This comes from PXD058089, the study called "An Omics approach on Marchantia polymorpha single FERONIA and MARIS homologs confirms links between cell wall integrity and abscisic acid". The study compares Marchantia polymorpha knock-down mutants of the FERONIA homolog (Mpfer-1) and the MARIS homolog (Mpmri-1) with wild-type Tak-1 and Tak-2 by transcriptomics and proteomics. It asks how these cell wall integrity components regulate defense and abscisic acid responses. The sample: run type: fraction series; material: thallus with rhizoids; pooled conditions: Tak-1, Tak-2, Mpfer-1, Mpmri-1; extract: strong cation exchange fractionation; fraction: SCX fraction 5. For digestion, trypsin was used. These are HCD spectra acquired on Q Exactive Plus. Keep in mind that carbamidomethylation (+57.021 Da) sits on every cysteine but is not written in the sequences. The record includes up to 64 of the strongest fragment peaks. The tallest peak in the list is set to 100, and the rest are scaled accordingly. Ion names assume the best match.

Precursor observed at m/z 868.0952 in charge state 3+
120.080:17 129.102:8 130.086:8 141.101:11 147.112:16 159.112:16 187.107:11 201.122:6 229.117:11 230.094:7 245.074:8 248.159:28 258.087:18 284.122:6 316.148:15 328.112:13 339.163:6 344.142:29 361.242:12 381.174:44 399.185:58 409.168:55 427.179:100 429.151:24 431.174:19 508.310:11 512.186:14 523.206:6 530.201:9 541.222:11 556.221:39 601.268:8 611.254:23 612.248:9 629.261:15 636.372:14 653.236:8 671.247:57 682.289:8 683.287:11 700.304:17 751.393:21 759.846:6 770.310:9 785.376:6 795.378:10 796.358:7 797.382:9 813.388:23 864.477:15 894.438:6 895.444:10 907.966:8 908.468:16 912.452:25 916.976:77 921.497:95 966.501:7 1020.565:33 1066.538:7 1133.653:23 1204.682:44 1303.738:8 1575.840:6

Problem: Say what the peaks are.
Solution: b4 at 427.179, y8 at 921.497, y17^2 at 916.976, a4 at 399.185, b6 at 671.247, b4-18 at 409.168, y11 at 1204.682, b5 at 556.221, y9 at 1020.565, internal-VED at 344.142, y2 at 248.159, internal-PCGN at 429.151, y10 at 1133.653, y6 at 751.393, internal-SVED at 431.174, internal-PC at 258.087, Imm-F at 120.080, y17-17^2 at 908.468, y1 at 147.112, internal-SV-28 at 159.112, y7 at 864.477, internal-ESV at 316.148, y5 at 636.372, b3 at 328.112, y3 at 361.242, internal-VE at 229.117, y4 at 508.310, internal-SV at 187.107, internal-PCGNT at 530.201, b7 at 770.310, y1-18 at 129.102, y17-18^2 at 907.966, b6-18 at 653.236, internal-ED at 245.074, y1-17 at 130.086, internal-PC-28 at 230.094, y18^2 at 966.501, internal-TV at 201.122

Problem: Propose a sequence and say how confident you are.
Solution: [Gln->pyro-Glu]-QESVEDVPCGNTVALVGLDQFITK (firm, 99%)

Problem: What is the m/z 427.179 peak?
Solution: The identity of the m/z 427.179 peak is b4: the first 4 residues (QESV), charge 1+.

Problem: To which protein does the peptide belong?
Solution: Tr-type G domain-containing protein (AXG93_1040s1360, A0A176VGF7), residues 440 to 463.

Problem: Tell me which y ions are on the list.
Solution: y1, y2, y3, y4, y5, y6, y7, y8, y9, y10, y11, y17 and y18.

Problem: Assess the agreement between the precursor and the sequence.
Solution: Error +0.2 ppm vs. calculated m/z 868.0950.